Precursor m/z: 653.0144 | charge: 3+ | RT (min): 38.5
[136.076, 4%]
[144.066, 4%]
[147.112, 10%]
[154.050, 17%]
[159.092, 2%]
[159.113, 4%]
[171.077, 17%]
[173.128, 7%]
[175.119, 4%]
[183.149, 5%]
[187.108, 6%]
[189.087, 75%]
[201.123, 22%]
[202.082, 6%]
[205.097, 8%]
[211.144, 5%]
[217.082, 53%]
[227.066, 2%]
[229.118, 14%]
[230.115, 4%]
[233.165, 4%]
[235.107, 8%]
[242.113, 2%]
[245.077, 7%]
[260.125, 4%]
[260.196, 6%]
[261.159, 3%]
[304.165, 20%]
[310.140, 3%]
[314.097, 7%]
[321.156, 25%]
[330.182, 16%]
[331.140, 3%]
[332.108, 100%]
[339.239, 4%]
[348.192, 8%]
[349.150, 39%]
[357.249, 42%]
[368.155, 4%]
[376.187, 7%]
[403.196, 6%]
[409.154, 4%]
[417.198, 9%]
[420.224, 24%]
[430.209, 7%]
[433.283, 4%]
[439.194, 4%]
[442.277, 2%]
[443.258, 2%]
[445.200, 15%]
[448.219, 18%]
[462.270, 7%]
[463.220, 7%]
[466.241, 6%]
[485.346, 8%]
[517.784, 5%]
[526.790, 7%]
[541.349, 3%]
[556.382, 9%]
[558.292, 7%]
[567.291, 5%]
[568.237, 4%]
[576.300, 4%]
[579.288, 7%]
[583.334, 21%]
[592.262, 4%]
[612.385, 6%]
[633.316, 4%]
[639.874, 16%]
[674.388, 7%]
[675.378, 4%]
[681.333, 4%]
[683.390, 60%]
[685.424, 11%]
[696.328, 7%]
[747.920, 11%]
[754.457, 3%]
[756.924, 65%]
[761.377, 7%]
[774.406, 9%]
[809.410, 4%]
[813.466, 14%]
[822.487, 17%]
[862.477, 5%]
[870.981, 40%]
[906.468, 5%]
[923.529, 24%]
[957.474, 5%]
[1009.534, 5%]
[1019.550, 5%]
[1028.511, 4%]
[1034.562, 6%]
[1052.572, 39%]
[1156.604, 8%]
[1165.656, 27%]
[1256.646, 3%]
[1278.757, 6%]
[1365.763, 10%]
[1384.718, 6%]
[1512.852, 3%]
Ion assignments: 147.112 y1; 260.196 y2; 357.249 y3; 485.346 y4; 556.382 y5; 685.424 y6; 822.487 y7; 923.529 y8; 462.270 y8^2; 1052.572 y9; 526.790 y9^2; 1165.656 y10; 583.334 y10^2; 639.874 y11^2; 1365.763 y12; 683.390 y12^2; 1512.852 y13; 756.924 y13^2; 813.466 y14^2; 870.981 y15^2; 217.082 b2; 332.108 b3; 592.262 b5; 339.239 y3-18; 1034.562 y9-18; 517.784 y9-18^2; 674.388 y12-18^2; 747.920 y13-18^2; 314.097 b3-18; 189.087 a2; 173.128 int(SL-28); 183.149 int(PL-28); 201.123 int(SL); 211.144 int(PL); 227.066 int(ED-18); 229.118 int(DL); 233.165 int(LF-28); 235.107 int(FS); 245.077 int(ED); 261.159 int(LF); 330.182 int(LFS-18); 348.192 int(LFS); 368.155 int(ETH); 376.187 int(DLF); 439.194 int(THEA); 463.220 int(DLFS); 466.241 int(HEAK)
Match: SEDLFSLIETHEAKPLK - confident
Modifications: none
Theoretical neutral mass: 1956.0204 Da
Mass error: +0.5 ppm
Neutral mass: 1956.021 Da

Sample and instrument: Sample organism: Homo sapiens. Fragmented by HCD.